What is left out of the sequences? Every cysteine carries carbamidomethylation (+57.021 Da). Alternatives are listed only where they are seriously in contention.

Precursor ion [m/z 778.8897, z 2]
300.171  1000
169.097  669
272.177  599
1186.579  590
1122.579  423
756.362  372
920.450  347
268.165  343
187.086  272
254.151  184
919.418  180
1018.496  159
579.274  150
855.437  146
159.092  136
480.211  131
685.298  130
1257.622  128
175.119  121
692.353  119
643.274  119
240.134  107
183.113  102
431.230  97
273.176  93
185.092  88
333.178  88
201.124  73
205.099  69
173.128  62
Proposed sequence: LWAPAVYLYM(+15.99)ADK
Posterior probability: 90%
Modified residues: oxidation on M10
Elemental formula: C75H109N15O19S
Precursor error: -6.2 ppm
Observed mass: 1555.765 Da
Stretches of unproven order: L1-W2, P4-A5, A11-K13
Assigned peaks: 159.092 -> imm. W; 169.097 -> internal-AP; 240.134 -> internal-APA; 268.165 -> internal-PAV; 272.177 -> a2+; 300.171 -> b2+; 333.178 -> y3+; 431.230 -> internal-PAVY; 480.211 -> y4+; 579.274 -> y5-CH4SO+; 643.274 -> y5+; 756.362 -> y6+; 919.418 -> y7+; 1018.496 -> y8+; 1122.579 -> y10-CH4SO+; 1186.579 -> y10+; 1257.622 -> y11+

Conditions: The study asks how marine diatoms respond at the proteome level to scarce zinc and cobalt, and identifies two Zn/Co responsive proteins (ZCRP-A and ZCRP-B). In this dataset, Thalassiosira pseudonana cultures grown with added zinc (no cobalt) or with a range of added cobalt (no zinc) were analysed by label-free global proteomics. The sample: organism: Thalassiosira pseudonana; strain: CCMP1335; material: whole cells; treatment: cobalt added (no zinc); time: log phase; medium: EDTA-buffered trace metal seawater medium. Enzyme used for proteolysis: trypsin. Acquisition was done on Q Exactive.